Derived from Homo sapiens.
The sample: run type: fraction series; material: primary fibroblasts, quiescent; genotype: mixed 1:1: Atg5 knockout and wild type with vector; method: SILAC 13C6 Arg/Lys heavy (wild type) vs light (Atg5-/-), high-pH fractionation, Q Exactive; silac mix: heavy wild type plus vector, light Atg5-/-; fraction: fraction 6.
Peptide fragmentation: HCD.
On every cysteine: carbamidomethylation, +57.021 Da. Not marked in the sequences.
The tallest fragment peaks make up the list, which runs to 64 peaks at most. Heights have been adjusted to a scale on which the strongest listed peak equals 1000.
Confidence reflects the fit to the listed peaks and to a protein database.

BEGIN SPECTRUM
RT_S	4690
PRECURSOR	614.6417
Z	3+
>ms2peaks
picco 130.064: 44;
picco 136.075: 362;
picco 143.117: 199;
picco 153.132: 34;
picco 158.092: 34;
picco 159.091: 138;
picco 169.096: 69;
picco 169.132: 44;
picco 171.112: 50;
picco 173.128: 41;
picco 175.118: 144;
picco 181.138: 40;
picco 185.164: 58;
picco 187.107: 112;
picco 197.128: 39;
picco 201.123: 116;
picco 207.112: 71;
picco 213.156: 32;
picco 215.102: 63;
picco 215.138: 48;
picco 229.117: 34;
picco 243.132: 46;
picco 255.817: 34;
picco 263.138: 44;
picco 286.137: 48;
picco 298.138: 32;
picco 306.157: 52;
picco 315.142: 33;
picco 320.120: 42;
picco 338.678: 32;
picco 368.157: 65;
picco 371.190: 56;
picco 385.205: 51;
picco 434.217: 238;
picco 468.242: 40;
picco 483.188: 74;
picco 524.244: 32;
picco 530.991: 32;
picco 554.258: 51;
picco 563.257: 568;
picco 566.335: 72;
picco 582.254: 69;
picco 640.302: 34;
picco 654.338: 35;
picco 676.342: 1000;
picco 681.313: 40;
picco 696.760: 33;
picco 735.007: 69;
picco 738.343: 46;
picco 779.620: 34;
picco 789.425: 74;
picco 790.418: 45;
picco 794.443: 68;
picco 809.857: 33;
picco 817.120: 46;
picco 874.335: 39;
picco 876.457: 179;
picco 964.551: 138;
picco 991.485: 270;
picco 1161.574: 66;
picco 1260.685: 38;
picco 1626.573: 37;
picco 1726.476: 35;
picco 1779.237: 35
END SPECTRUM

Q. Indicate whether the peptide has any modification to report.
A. None.

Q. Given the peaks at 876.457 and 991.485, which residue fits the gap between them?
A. The gap amounts to 115.028; the matching residue is aspartate (D) at residue mass 115.027.

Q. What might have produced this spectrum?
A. {"VDFGYVGIDSILEQMR": "high"}

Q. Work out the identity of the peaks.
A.
| m/z | ion |
|---|---|
| 175.118 | y1 |
| 306.157 | y2 |
| 434.217 | y3 |
| 563.257 | y4 |
| 676.342 | y5 |
| 338.678 | y5^2 |
| 789.425 | y6 |
| 876.457 | y7 |
| 991.485 | y8 |
| 215.102 | b2 |
| 582.254 | b5 |
| 738.343 | b7 |
| 158.092 | y1-NH3 |
| 187.107 | a2 |
| 554.258 | a5 |
| 143.117 | GI-CO internal |
| 171.112 | GI internal |
| 173.128 | SI-CO internal |
| 201.123 | SI internal |
| 215.138 | LE-CO internal |
| 229.117 | ID internal |
| 243.132 | LE internal |
| 263.138 | YV internal |
| 286.137 | GID internal |
| 320.120 | DFG internal |
| 368.157 | FGY internal |
| 371.190 | LEQ internal |
| 385.205 | VGID internal |
| 483.188 | DFGY internal |
| 136.075 | Imm-Y |

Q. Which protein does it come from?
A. Septin-9 (SEPTIN9, Q9UHD8), residues 274 to 289.

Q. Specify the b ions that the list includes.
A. b2, b5 and b7.

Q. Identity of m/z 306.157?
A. The annotation at m/z 306.157 is y2, which stands for the last 2 residues (MR), charge 1+.